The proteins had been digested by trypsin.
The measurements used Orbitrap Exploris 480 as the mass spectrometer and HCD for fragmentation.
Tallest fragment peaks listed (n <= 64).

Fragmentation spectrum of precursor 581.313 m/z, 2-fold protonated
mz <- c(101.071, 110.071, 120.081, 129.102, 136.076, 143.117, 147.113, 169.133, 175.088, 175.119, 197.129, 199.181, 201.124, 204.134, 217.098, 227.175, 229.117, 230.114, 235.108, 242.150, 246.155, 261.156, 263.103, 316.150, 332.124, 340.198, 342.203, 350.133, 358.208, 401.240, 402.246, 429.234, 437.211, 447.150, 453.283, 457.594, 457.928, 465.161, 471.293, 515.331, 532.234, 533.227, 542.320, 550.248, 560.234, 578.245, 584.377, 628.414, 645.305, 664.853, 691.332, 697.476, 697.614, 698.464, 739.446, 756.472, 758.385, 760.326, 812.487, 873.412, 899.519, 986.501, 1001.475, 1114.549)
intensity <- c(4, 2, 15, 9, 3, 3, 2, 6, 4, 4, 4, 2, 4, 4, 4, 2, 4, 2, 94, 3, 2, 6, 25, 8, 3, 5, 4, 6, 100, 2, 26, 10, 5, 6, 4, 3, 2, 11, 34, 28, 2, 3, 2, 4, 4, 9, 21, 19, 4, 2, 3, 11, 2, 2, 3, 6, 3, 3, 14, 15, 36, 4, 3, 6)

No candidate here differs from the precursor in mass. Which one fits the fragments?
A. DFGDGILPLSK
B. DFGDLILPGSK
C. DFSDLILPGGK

C fits best. Series b and y, matched ions: 3 for A, 3 for B and 13 for C.

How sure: firm
What each peak is: 358.208 is y(4); 235.108 is a(2); 899.519 is y(9); 471.293 is y(5); 263.103 is b(2); 584.377 is y(6); 120.081 is F immonium; 812.487 is y(8); 465.161 is b(4); 429.234 is SDLI internal; 129.102 is y(1)-H2O; 578.245 is b(5); 316.150 is SDL internal; 350.133 is b(3); 261.156 is y(3); 447.150 is b(4)-H2O; 340.198 is y(4)-H2O; 550.248 is a(5); 204.134 is y(2); 201.124 is DL-CO internal; 342.203 is DLI internal; 560.234 is b(5)-H2O; 229.117 is DL internal; 332.124 is b(3)-H2O; 691.332 is b(6); 227.175 is LI internal; 147.113 is y(1); 199.181 is LI-CO internal